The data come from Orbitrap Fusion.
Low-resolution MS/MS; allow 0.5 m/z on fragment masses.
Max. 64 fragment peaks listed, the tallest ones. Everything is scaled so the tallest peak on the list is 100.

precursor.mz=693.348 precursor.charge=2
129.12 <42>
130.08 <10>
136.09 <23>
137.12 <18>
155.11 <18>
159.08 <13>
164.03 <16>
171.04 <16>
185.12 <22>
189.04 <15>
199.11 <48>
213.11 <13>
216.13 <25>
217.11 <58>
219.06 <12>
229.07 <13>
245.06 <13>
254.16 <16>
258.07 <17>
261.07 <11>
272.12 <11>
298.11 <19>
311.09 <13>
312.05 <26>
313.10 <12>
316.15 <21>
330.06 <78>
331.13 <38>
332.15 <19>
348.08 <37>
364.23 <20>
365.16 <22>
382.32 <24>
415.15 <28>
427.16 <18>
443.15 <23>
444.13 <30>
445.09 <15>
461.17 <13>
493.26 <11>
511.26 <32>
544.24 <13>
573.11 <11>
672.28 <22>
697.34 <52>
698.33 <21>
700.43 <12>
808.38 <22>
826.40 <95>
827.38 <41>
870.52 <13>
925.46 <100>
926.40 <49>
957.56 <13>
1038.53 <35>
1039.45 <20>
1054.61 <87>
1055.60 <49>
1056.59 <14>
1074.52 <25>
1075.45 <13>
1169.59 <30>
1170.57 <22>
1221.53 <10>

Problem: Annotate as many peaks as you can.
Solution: 155.11 -> y1; 159.08 -> W immonium; 189.04 -> a2; 199.11 -> b2-H2O; 217.11 -> b2; 254.16 -> y2; 330.06 -> b3-H2O; 348.08 -> b3; 364.23 -> y3-H2O; 365.16 -> y3-NH3; 382.32 -> y3; 443.15 -> b4-H2O; 461.17 -> b4; 493.26 -> y4-H2O; 511.26 -> y4; 697.34 -> y5; 698.33 -> y5 isotope; 808.38 -> y6-H2O; 826.40 -> y6; 827.38 -> y6 isotope; 925.46 -> y7; 926.40 -> y7 isotope; 1038.53 -> y8; 1039.45 -> y8 isotope; 1169.59 -> y9; 1170.57 -> y9 isotope

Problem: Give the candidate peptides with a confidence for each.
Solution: ESMLVEWEQVK[Label:13C(6)15N(2)]
Posterior probability: 0.99
Alternative assignments: n/a